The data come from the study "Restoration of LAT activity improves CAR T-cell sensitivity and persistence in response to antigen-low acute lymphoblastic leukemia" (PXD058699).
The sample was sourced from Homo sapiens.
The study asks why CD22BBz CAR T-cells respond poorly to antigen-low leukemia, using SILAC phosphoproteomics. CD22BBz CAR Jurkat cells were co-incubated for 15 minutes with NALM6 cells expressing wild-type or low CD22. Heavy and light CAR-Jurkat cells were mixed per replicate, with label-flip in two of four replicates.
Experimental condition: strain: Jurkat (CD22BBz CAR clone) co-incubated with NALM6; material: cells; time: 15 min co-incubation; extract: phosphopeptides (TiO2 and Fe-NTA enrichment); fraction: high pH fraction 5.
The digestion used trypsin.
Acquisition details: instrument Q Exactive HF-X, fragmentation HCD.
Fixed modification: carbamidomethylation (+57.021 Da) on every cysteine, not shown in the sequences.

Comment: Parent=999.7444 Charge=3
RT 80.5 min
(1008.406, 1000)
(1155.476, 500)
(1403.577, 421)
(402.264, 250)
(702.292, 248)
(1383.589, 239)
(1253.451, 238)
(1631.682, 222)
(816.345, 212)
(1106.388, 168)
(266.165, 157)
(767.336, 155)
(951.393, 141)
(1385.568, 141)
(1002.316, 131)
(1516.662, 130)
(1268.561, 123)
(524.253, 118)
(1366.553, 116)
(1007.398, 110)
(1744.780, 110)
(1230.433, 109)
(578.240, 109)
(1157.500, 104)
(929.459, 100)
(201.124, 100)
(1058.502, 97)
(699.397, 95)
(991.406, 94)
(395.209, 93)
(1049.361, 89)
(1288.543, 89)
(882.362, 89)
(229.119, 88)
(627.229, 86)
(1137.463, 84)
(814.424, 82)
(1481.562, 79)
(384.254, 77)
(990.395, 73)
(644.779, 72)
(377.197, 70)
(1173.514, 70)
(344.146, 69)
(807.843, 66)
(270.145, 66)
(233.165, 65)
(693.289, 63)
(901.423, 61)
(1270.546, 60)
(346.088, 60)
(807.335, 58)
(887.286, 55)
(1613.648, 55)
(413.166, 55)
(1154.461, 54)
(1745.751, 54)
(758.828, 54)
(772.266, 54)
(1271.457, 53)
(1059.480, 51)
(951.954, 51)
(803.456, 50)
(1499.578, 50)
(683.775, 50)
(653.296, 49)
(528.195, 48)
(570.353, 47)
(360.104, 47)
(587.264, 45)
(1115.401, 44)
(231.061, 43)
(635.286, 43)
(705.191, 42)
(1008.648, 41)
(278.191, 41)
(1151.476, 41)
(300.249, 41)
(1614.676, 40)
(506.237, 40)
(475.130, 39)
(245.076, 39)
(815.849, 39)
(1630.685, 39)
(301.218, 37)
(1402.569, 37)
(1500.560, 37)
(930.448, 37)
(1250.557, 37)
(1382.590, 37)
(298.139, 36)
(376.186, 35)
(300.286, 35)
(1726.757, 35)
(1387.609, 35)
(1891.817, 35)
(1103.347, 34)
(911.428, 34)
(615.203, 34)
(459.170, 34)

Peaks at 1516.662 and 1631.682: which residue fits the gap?
Here the gap is 115.020, a match for aspartate (D) with its residue mass of 115.027.

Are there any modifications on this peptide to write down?
Yes, record a SILAC label on K1, phosphorylation on S19 and a SILAC label on K26.

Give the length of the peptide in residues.
Peptide length = 26 residues.

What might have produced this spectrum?
K[+4.0251]PATPAEDDEDDDIDLFGS[+79.9663]DNEEEDK[+4.0251]
Estimated confidence: 0.99

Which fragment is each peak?
1008.406 = y9-98; 1155.476 = y10-98; 1403.577 = b13; 402.264 = b4; 702.292 = b13(2+); 1383.589 = y12-98; 1253.451 = y10; 1631.682 = b15; 816.345 = b15(2+); 1106.388 = y9; 266.165 = y2; 767.336 = y6; 951.393 = y8-98; 1385.568 = b13-18; 1516.662 = b14; 1268.561 = y11-98; 524.253 = y4; 1366.553 = y11; 1744.780 = b16; 578.240 = y10-98(2+); 929.459 = b9; 201.124 = int(DI-28); 1058.502 = b10; 699.397 = b7; 395.209 = y3; 1049.361 = y8; 1288.543 = b12; 882.362 = y7; 229.119 = int(DI); 627.229 = y10(2+); 814.424 = b8; 1481.562 = y12; 384.254 = b4-18; 644.779 = b12(2+); 377.197 = y3-18; 1173.514 = b11; 344.146 = int(DDI); 807.843 = b15-17(2+); 270.145 = int(PAT); 693.289 = b13-18(2+); 1270.546 = b12-18; 346.088 = int(DDD); 807.335 = b15-18(2+); 413.166 = int(PAED); 758.828 = b14(2+); 683.775 = y11(2+); 653.296 = y5; 528.195 = int(PAEDD); 570.353 = b6; 360.104 = int(EDD); 587.264 = b11(2+); 231.061 = int(DD); 635.286 = y5-18; 1614.676 = b15-17; 506.237 = y4-18; 475.130 = int(DDED); 245.076 = int(ED); 301.218 = b3; 298.139 = int(PAE); 376.186 = int(DLF); 1726.757 = b16-18; 1891.817 = b17; 911.428 = b9-18; 459.170 = int(DDDI)

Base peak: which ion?
That peak, m/z 1008.406, is y9-98: the last 9 residues (GSDNEEEDK), charge 1+ after loss of phosphoric acid.

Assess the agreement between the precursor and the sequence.
Theoretical m/z = 999.7426, thus error = +1.8 ppm.

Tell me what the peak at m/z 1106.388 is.
m/z: 1106.388 | Ion: y9 | Description: the last 9 residues (GSDNEEEDK), charge 1+